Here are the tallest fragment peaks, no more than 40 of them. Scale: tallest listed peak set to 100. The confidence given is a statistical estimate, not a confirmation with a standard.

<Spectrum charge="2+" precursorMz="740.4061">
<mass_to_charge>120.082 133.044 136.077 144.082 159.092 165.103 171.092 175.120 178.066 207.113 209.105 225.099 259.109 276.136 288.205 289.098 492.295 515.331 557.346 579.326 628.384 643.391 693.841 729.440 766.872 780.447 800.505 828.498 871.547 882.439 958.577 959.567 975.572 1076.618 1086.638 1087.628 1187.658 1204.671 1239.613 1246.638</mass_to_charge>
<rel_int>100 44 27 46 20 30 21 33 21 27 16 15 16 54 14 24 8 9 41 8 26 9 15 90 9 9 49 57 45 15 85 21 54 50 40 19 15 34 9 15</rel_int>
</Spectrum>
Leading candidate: FQQTFVTAPATLR (confidence 0.99)
Modifications: none
Calculated mass: 1478.7882 Da
Precursor mass error: +6.4 ppm
Share of listed intensity explained: 40%
Bond coverage: 8 of 12
Residues the ladder does not order: F1-Q2, V6-T7, P9-T11
Labelled peaks: 175.120: y1, 288.205: y2, 557.346: y5, 628.384: y6, 828.498: y8, 975.572: y9, 1076.618: y10, 1204.671: y11, 276.136: b2, 1187.658: y11-17, 259.109: b2-17, 120.082: imm. F

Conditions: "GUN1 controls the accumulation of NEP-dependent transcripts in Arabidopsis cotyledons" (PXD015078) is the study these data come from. Biological source: Arabidopsis thaliana. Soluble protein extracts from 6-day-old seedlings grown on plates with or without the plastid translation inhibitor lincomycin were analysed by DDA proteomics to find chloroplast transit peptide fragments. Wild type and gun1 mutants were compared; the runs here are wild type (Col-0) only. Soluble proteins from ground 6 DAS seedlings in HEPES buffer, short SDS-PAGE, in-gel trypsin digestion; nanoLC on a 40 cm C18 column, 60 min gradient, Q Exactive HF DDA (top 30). enzyme=trypsin.